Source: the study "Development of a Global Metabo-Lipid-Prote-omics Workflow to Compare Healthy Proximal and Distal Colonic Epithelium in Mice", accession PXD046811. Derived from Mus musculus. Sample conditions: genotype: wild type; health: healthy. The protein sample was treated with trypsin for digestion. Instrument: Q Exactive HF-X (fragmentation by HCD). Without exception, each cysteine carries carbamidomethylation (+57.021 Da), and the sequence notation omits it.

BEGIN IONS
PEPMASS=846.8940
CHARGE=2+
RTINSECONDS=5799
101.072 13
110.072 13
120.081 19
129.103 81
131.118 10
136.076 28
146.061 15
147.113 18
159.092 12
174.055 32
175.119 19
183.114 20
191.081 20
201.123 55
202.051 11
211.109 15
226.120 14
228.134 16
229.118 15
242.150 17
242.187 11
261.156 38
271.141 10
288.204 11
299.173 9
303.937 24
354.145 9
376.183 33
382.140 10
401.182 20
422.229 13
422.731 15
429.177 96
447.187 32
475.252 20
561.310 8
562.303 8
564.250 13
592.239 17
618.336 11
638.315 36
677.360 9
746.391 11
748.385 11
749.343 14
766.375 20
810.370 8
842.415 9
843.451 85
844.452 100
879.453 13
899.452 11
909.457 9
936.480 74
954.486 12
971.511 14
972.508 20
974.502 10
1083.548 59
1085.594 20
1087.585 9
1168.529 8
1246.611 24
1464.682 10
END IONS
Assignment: EVW(+31.99)YFGLQYVDNK
Chance of being right: 90%
Mods: dioxidation on W3 | Chemical formula: C80H109N17O24 | Calculated mass: 1691.7831 Da | Precursor error: -5.7 ppm | Matched intensity: 54% | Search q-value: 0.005 | Taxon: Mus musculus | Order taken from the database: E1-V2
Ion assignments:
y(1)	147.113
y(2)	261.156
y(3)	376.183
y(4)	475.252
y(5)	638.315
y(6)	766.375
y(7)	879.453
y(8)	936.480
y(9)	1083.548
y(10)	1246.611
y(11)	1464.682
b(2)	229.118
b(3)	447.187
y(1)-H2O	129.103
y(6)-NH3	749.343
b(2)-H2O	211.109
b(3)-H2O	429.177
b(4)-H2O	592.239
a(2)	201.123
internal LQ	242.150
internal GLQ	299.173
internal W(+31.99)Y-CO	354.145
internal W(+31.99)Y	382.140
Q immonium	101.072
F immonium	120.081
Y immonium	136.076
W immonium	159.092